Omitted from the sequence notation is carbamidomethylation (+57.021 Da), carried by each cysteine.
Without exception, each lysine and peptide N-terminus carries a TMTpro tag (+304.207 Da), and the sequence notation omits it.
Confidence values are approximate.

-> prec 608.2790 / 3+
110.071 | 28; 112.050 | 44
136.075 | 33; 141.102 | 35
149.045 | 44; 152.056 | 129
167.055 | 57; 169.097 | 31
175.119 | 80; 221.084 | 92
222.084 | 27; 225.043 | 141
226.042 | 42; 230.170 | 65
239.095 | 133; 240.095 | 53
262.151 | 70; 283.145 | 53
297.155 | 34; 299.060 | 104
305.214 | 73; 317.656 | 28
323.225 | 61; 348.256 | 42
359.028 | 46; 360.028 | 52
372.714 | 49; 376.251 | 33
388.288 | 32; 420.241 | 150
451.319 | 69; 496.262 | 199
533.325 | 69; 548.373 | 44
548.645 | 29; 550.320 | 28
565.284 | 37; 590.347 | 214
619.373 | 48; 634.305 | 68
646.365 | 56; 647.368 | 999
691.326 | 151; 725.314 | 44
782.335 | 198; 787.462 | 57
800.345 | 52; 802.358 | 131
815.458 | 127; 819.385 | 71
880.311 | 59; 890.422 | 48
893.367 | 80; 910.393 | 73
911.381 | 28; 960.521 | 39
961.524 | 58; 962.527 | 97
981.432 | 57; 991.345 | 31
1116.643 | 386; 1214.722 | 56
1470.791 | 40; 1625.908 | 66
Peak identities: 110.071 = Imm-H | 141.102 = int. PA-CO | 169.097 = int. PA | 175.119 = y1 | 262.151 = y2 | 283.145 = y5-H3PO4(2+) | 297.155 = int. PAQ | 305.214 = whole tag | 420.241 = b1 | 496.262 = y4 | 533.325 = b2 | 565.284 = y5-H3PO4 | 590.347 = b3 | 619.373 = a4 | 647.368 = b4 | 725.314 = y6-H3PO4 | 782.335 = y7-H3PO4 | 787.462 = a6 | 815.458 = b6 | 880.311 = y7 | 910.393 = y8-H3PO4 | 981.432 = y9-H3PO4 | 991.345 = y8-NH3
Peptide call: DLGGPAQGCS(+79.97)PHSR
Reliability: high, 99%
Alternatives: n/a
Theoretical neutral mass: 1821.8154 Da
Precursor mass error: -0.1 ppm
Share of listed intensity explained: 49%
Precursor neutral mass: 1821.815 Da

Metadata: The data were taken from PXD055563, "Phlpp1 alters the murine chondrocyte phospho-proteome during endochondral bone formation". The sample under study is from Mus musculus. Sample details: material: chondrocytes; extract: phosphopeptide enriched (Fe-NTA); fraction: 02. Proteolysis was carried out with trypsin. The mass spectrometer used for acquisition was Orbitrap Fusion Lumos.